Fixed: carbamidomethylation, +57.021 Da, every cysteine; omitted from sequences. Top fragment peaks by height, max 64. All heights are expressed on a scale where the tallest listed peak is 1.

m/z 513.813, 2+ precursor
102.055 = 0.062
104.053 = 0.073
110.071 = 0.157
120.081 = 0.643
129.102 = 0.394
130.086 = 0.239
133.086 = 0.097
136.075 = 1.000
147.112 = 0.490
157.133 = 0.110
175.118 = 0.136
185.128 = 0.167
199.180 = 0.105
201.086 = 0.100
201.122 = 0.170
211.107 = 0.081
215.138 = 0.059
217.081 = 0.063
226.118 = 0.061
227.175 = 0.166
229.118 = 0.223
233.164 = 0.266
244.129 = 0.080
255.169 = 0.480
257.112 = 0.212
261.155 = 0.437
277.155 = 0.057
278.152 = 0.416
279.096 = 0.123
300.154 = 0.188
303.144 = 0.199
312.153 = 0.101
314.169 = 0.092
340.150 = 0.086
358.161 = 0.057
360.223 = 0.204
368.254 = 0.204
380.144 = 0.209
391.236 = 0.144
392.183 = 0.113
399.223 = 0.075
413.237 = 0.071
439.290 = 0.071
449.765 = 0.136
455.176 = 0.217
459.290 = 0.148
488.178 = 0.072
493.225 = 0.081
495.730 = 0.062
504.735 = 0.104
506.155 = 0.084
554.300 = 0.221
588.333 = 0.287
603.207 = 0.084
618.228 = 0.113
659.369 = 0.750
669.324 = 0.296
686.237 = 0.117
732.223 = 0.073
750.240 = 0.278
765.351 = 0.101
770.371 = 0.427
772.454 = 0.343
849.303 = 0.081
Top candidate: (+27.99)-IIIAEVVNK
Confidence: 0.90
Other contenders: -
Modifications: formylation on the N-terminus; Chemical formula: C47H83N11O14; Theoretical neutral mass: 1025.6121 Da; From protein: Unconventional myosin-Ib (MYO1B, O43795); Protein positions: 987-995; Organism: Homo sapiens; Precursor neutral mass: 1025.611 Da; Order not fixed by the main ion series: I1-I2
Fragment ions: 102.055 [imm. E] | 129.102 [y1-18] | 130.086 [y1-17] | 147.112 [y1] | 227.175 [a2] | 244.129 [y2-17] | 255.169 [b2] | 261.155 [y2] | 300.154 [int. AEV] | 314.169 [int. IAE] | 360.223 [y3] | 368.254 [b3] | 399.223 [int. AEVV] | 413.237 [int. IAEV] | 439.290 [b4] | 459.290 [y4] | 588.333 [y5] | 659.369 [y6] | 772.454 [y7]

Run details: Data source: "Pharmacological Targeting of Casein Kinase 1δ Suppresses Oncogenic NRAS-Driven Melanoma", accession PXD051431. The sample comes from Homo sapiens. Conditions of this sample: material: cells; treatment: bait: FLAG-S-USP46; extract: tandem affinity purification (anti-FLAG then S-protein). Proteins were proteolysed with trypsin. Spectra were acquired by HCD fragmentation; the instrument was Q Exactive.